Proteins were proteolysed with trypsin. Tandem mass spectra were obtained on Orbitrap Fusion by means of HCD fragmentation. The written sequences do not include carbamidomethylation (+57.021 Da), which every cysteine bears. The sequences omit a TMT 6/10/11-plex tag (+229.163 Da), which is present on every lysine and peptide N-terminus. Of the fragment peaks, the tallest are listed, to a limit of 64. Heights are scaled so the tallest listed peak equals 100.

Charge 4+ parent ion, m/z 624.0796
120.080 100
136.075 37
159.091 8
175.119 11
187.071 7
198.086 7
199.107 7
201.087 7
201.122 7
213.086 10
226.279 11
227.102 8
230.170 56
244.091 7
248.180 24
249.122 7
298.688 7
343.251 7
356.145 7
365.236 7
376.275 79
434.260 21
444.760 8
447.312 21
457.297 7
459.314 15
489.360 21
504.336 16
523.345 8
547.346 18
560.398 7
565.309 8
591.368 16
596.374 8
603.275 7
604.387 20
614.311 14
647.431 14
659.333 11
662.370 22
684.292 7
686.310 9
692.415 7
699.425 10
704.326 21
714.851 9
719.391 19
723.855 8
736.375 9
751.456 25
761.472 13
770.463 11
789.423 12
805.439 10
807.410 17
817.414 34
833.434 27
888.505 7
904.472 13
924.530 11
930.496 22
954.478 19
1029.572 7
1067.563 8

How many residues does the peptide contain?
Number of residues: 18.

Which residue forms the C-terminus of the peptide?
The residue is lysine (K).

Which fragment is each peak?
376.275 -> y1 +K | 504.336 -> y2 +Q | 591.368 -> y3 +S | 692.415 -> y4 +T | 603.275 -> b3 +EDE | 704.326 -> b4 +T | 817.414 -> b5 +L | 930.496 -> b6 +L | 1029.572 -> b7 +V | 789.423 -> y5-NH3 | 723.855 -> y11-H2O²⁺ | 686.310 -> b4-H2O | 230.170 -> whole tag

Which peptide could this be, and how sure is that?
EDETLLVVETEAENTSQK [near certain, 99%]

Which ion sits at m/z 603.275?
m/z 603.275 is b3: the first 3 residues (EDE), charge 1+.

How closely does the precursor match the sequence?
Calculated m/z: 624.0798; error: -0.3 ppm.